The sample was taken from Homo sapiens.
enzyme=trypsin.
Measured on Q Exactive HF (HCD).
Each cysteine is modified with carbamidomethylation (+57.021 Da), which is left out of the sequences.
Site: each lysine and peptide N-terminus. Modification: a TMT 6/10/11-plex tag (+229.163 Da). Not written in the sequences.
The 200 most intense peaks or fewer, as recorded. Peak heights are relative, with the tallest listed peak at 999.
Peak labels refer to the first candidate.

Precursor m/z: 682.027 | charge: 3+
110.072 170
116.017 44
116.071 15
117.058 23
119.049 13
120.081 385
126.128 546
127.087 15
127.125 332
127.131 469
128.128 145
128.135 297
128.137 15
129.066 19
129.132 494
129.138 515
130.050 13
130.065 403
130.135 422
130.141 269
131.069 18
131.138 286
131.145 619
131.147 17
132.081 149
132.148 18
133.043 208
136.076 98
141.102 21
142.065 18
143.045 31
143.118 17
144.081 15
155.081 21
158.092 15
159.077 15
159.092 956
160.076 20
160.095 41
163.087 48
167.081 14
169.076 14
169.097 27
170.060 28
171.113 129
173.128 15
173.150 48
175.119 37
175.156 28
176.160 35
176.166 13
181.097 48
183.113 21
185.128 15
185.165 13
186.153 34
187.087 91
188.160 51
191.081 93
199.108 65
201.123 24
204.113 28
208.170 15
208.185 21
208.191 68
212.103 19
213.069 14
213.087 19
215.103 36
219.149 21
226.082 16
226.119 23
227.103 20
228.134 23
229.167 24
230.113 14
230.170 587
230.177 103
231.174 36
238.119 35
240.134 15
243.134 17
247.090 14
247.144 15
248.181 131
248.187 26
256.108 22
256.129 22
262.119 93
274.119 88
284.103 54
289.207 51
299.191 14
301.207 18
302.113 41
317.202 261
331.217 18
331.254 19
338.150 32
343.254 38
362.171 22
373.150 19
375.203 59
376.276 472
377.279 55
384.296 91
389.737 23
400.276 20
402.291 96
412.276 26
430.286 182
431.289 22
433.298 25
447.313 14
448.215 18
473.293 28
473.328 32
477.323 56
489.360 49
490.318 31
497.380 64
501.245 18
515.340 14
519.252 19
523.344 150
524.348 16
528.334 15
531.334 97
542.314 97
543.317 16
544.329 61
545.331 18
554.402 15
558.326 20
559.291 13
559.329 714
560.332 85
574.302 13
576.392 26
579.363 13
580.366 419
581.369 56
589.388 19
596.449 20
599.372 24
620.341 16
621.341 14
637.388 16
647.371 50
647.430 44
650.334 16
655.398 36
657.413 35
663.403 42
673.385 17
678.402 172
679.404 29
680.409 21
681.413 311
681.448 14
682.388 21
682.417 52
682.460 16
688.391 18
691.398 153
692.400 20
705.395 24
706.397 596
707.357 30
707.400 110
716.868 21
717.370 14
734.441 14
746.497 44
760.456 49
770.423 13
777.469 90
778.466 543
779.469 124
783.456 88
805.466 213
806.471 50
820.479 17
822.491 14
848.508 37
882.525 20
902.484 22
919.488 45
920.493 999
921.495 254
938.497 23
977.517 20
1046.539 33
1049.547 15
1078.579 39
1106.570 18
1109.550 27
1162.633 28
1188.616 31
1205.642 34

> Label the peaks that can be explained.
120.08 imm. F; 126.13 reporter; 127.13 reporter; 127.13 reporter; 128.13 reporter; 128.14 reporter; 128.14 reporter; 129.13 reporter; 129.14 reporter; 130.14 reporter; 130.14 reporter; 131.14 reporter; 131.15 reporter; 131.15 reporter; 132.15 reporter 13C; 133.04 imm. C(cam); 159.08 TG internal; 159.09 imm. W; 160.10 imm. W 13C; 171.11 PT-CO internal; 181.10 PT-H2O internal; 199.11 PT internal; 215.10 VD internal; 219.15 FV-CO internal; 230.17 tag ion; 231.17 tag ion 13C; 238.12 PTG-H2O internal; 243.13 IQ[Deamidated] internal; 247.14 FV internal; 256.13 PTG internal; 274.12 DW-CO internal; 289.21 a1; 302.11 DW internal; 317.20 b1; 362.17 FVD internal; 376.28 y1; 377.28 y1 13C; 389.74 y5^2; 402.29 a2; 412.28 b2-H2O; 430.29 b2; 431.29 b2 13C; 523.34 y2; 524.35 y2 13C; 531.33 a3; 559.33 b3; 560.33 b3 13C; 580.37 y3; 581.37 y3 13C; 663.40 y4-H2O; 678.40 a4; 679.40 a4 13C; 680.41 a4 13C2; 688.39 b4-H2O; 706.40 b4; 707.40 b4 13C; 760.46 y5-H2O; 777.47 a5; 778.47 y5; 779.47 y5 13C; 805.47 b5; 806.47 b5 13C; 902.48 b6-H2O; 920.49 b6; 921.50 b6 13C; 938.50 y6; 1078.58 a7; 1106.57 b7

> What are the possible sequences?
SIQ[Deamidated]FVDWCPTGFK
Conf.: very high